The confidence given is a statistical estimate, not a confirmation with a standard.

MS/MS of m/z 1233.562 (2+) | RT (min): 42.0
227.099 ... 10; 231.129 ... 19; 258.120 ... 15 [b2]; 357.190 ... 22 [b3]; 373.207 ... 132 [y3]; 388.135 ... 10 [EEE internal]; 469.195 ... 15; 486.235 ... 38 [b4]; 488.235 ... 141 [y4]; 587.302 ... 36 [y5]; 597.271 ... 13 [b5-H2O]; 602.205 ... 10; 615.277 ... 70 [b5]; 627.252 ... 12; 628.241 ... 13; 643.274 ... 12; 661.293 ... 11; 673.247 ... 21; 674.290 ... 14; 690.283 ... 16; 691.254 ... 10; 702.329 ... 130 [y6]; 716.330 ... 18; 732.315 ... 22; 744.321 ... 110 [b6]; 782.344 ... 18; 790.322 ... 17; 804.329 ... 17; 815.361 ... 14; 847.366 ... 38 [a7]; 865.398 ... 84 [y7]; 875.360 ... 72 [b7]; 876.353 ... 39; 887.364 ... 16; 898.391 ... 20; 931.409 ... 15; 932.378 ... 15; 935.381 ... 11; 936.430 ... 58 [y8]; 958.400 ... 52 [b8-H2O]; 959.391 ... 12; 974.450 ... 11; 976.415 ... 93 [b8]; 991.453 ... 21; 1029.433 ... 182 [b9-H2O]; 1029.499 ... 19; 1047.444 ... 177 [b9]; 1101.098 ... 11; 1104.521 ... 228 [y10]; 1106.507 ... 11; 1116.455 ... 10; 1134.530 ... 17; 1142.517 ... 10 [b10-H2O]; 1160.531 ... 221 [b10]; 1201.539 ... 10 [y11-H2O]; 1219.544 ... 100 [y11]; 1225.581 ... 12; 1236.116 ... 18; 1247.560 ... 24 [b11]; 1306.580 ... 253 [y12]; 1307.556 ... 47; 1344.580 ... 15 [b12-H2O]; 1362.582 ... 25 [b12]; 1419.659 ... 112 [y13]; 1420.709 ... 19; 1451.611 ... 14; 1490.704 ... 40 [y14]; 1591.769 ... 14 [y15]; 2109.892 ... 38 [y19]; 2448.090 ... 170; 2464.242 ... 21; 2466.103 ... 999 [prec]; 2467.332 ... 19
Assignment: AWVEEEMTAISDPAAYDVDPEK
Reliability: high
Next best: none
Modified residues: none; Elemental formula: C108H160N24O40S; Calculated monoisotopic mass: 2465.0944 Da; Matched intensity: 81%; Bonds covered: 17 of 21; Neutral mass: 2465.109 Da; Cleavage: one end was not made by the enzyme; Order taken from the database: A1-W2, P13-A14, P20-K22

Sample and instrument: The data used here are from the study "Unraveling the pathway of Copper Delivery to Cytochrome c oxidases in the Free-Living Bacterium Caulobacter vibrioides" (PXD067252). The sample derives from Caulobacter vibrioides NA1000. Experimental condition: strain: NA1000; material: whole cells. Peptides were produced with trypsin as the protease. The instrument used was timsTOF Pro.